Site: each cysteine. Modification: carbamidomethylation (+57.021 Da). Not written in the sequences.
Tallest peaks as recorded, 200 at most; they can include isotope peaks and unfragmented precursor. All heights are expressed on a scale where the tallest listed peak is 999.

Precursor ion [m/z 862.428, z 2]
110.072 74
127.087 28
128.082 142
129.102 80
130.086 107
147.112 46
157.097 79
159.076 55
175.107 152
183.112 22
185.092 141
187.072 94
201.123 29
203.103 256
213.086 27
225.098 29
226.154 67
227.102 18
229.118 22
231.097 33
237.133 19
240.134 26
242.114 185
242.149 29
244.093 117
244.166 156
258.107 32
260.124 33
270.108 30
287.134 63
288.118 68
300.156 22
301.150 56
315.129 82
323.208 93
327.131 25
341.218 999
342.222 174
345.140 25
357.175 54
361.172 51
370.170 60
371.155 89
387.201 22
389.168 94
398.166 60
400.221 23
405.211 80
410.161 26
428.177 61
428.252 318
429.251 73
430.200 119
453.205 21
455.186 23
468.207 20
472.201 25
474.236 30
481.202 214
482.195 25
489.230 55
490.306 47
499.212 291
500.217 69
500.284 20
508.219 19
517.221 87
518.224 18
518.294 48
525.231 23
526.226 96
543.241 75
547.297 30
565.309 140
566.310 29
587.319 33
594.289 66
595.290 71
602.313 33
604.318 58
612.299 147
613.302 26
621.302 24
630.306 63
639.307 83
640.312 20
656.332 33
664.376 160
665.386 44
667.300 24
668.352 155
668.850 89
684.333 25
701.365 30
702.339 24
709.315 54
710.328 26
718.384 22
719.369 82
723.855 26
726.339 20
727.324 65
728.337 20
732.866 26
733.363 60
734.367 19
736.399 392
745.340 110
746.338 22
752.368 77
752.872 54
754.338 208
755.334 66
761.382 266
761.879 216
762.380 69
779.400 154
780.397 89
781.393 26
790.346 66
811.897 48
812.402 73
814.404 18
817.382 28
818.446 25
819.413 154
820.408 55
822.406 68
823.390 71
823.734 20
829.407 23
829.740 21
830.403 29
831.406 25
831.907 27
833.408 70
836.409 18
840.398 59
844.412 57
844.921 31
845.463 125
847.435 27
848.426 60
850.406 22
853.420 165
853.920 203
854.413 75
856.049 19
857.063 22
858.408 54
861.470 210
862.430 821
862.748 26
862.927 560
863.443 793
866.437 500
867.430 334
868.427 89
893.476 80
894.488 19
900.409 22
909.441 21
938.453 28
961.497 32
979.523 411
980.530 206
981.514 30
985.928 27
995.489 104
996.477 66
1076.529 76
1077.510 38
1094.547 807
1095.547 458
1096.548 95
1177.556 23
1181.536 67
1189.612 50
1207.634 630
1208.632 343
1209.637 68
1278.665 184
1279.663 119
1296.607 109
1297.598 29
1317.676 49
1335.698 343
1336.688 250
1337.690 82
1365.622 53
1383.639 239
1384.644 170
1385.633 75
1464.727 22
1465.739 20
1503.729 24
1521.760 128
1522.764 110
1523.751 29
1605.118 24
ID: TTGEGALDLSDVHSPPK
Match confidence: 0.99
Mods: none; Elemental formula: C73H118N20O28; Calculated monoisotopic mass: 1722.8424 Da; Intensity explained: 68%; Protein's organism: Homo sapiens
Annotation: 110.072 (imm H), 129.102 (y1-H2O), 130.086 (y1-NH3), 147.112 (y1), 159.076 (int TG), 175.107 (a2), 183.112 (int LS-H2O), 185.092 (b2-H2O), 187.072 (int GE), 201.123 (int LS), 203.103 (b2), 225.098 (int HS), 226.154 (y2-H2O), 229.118 (int LD), 237.133 (int VH), 242.114 (b3-H2O), 242.149 (int GAL), 244.093 (int GEG), 244.166 (y2), 258.107 (int EGA), 260.124 (b3), 270.108 (int TGE-H2O), 288.118 (int TGE), 300.156 (int ALD), 315.129 (int GEGA), 323.208 (y3-H2O), 341.218 (y3), 342.222 (y3 iso1), 345.140 (int TGEG), 357.175 (int GALD), 361.172 (a4), 371.155 (b4-H2O), 389.168 (b4), 428.177 (b5-H2O), 428.252 (y4), 489.230 (a6), 499.212 (b6-H2O), 500.217 (b6-H2O iso1), 517.221 (b6), 518.224 (b6 iso1), 547.297 (y5-H2O), 565.309 (y5), 566.310 (y5 iso1), 602.313 (a7), 604.318 (y11 2+), 612.299 (b7-H2O), 613.302 (b7-H2O iso1), 630.306 (b7), 664.376 (y6), 668.352 (y13 2+), 668.850 (y13 2+ iso1), 723.855 (y14-H2O 2+), 727.324 (b8-H2O), 732.866 (y14 2+), 745.340 (b8), 746.338 (b8 iso1), 752.368 (y15-H2O 2+), 752.872 (y15-H2O 2+ iso1), 761.382 (y15 2+), 761.879 (y15 2+ iso1), 762.380 (y15 2+ iso2), 779.400 (y7), 780.397 (y7 iso1), 811.897 (y16 2+), 812.402 (y16 2+ iso1), 840.398 (b9-H2O), 848.426 (y8-H2O), 853.420 (p-H2O 2+), 853.920 (p-NH3 2+), 858.408 (b9), 862.430 (p 2+), 862.927 (p 2+ iso1), 866.437 (y8), 961.497 (y9-H2O), 979.523 (y9), 980.530 (y9 iso1), 1076.529 (y10-H2O), 1077.510 (y10-NH3), 1094.547 (y10), 1095.547 (y10 iso1), 1096.548 (y10 iso2), 1189.612 (y11-H2O), 1207.634 (y11), 1208.632 (y11 iso1), 1209.637 (y11 iso2), 1278.665 (y12), 1279.663 (y12 iso1), 1296.607 (b13), 1317.676 (y13-H2O), 1335.698 (y13), 1365.622 (b14-H2O), 1383.639 (b14), 1384.644 (b14 iso1), 1464.727 (y14), 1465.739 (y14 iso1), 1503.729 (y15-H2O), 1521.760 (y15), 1522.764 (y15 iso1)

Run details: The sample originates from Homo sapiens. Fragmentation type: HCD.